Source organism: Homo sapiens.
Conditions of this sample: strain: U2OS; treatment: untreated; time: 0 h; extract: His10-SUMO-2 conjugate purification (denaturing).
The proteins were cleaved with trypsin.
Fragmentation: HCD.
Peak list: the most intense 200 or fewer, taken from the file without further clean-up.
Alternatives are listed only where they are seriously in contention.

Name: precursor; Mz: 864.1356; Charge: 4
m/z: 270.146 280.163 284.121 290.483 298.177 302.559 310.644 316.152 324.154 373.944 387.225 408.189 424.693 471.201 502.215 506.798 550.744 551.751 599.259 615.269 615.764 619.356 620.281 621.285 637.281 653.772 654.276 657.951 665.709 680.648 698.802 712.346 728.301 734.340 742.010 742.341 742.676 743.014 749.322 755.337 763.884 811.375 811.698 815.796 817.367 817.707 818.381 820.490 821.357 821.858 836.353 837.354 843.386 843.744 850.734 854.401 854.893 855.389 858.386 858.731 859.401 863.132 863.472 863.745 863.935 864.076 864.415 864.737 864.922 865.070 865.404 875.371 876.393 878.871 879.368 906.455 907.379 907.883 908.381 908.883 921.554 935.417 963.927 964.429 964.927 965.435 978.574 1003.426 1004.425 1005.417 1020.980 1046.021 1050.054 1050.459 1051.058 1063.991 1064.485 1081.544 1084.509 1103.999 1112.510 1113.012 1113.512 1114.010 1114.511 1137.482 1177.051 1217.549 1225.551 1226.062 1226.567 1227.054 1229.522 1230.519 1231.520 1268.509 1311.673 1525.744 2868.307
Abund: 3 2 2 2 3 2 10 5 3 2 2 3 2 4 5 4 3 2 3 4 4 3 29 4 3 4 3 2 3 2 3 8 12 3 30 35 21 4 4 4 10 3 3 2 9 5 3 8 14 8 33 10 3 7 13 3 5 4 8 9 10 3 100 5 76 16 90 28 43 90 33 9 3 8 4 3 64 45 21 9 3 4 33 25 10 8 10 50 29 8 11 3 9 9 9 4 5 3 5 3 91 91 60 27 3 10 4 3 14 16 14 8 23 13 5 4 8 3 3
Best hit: GEFHQEFQPEPSLLGDSTNSGEERDQFTDR selected as M+1
Estimated probability: 90%
Explained intensity: 50% | Protein's organism: Homo sapiens | Neutral mass: 3452.513 Da (M+1 peak) | Residues the ladder does not order: G1-H4, S17-R30
Peak annotations: 298.177 = internal-PSL | 324.154 = internal-PEP | 471.201 = b4 | 502.215 = b8++ | 550.744 = b9++ | 599.259 = b5 | 615.269 = b10++ | 680.648 = y18+++ | 698.802 = b12-NH3++ | 728.301 = b6 | 742.010 = y20+++ | 742.341 = y20+++ isotope | 742.676 = y20+++ 2nd isotope | 743.014 = y20+++ 3rd isotope | 755.337 = b13-NH3++ | 811.375 = b14-H2O++ | 817.367 = y22+++ | 817.707 = y22+++ isotope | 821.357 = y14++ | 821.858 = y14++ isotope | 875.371 = b7 | 878.871 = y15++ | 879.368 = y15++ isotope | 907.379 = y16++ | 907.883 = y16++ isotope | 908.381 = y16++ 2nd isotope | 908.883 = y16++ 3rd isotope | 963.927 = y17++ | 964.429 = y17++ isotope | 964.927 = y17++ 2nd isotope | 965.435 = y17++ 3rd isotope | 1003.426 = b8 | 1004.425 = b8 isotope | 1063.991 = y19++ | 1064.485 = y19++ isotope | 1103.999 = y20-NH3++ | 1112.510 = y20++ | 1113.012 = y20++ isotope | 1113.512 = y20++ 2nd isotope | 1114.010 = y20++ 3rd isotope | 1177.051 = y21++ | 1225.551 = y22++ | 1226.062 = y22++ isotope | 1226.567 = y22++ 2nd isotope | 1229.522 = b10 | 1230.519 = b10 isotope | 1231.520 = b10 2nd isotope